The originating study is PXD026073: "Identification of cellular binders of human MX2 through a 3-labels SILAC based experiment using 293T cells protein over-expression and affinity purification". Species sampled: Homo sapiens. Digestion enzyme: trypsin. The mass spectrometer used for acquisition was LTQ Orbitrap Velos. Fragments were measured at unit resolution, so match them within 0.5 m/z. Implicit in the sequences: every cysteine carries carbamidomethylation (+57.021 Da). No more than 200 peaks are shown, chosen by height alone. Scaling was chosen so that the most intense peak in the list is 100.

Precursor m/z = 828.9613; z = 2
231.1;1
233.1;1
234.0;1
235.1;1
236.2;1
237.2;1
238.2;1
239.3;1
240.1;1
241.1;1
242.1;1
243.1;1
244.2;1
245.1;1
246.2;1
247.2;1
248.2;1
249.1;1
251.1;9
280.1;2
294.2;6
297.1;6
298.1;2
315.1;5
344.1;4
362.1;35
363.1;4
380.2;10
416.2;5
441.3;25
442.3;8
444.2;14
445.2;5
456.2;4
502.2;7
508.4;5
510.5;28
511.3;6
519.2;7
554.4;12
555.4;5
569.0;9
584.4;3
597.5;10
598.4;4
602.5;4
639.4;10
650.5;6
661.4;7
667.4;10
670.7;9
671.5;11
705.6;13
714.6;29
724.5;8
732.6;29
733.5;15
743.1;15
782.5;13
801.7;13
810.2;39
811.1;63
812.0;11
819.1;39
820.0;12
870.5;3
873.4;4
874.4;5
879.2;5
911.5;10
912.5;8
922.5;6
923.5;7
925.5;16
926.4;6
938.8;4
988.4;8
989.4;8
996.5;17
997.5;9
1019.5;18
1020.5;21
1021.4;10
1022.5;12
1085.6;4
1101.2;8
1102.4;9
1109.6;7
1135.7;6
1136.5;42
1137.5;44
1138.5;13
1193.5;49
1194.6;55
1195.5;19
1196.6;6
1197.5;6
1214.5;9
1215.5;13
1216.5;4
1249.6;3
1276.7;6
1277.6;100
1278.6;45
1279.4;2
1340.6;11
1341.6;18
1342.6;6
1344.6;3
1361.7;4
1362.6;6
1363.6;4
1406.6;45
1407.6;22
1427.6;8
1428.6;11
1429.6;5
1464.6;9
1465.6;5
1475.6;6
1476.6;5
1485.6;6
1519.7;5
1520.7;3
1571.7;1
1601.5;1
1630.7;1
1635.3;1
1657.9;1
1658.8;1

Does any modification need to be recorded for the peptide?
Yes, it bears a heavy SILAC label on R14.

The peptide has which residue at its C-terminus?
Arginine [R].

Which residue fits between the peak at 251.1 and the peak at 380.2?
Taking the difference yields 129.1, in agreement with glutamate (E), residue mass 129.0.

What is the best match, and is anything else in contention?
#1 HLEPALAFQLELNR(+6.02) (99%)

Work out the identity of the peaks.
b2	251.1
b3-H2O	362.1
b3-H2O isotope	363.1
b3	380.2
y4-H2O	519.2
y11^2	639.4
y5	650.5
b6	661.4
b7	732.6
b7 isotope	733.5
y7	925.5
y7 isotope	926.4
b9-H2O	989.4
y8	996.5
y8 isotope	997.5
y9	1109.6
b11	1249.6
y11	1277.6
y11 isotope	1278.6
b12-H2O	1344.6
b12	1362.6
b12 isotope	1363.6
y12	1406.6
y12 isotope	1407.6
y13	1519.7
y13 isotope	1520.7

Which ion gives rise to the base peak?
Peak at m/z 1277.6, assigned y11: the last 11 residues (PALAFQLELNR), charge 1+.

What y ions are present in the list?
y5, y7, y8, y9, y11, y12 and y13.

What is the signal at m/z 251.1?
The peak at m/z 251.1 belongs to b2, i.e. the first 2 residues (HL), charge 1+.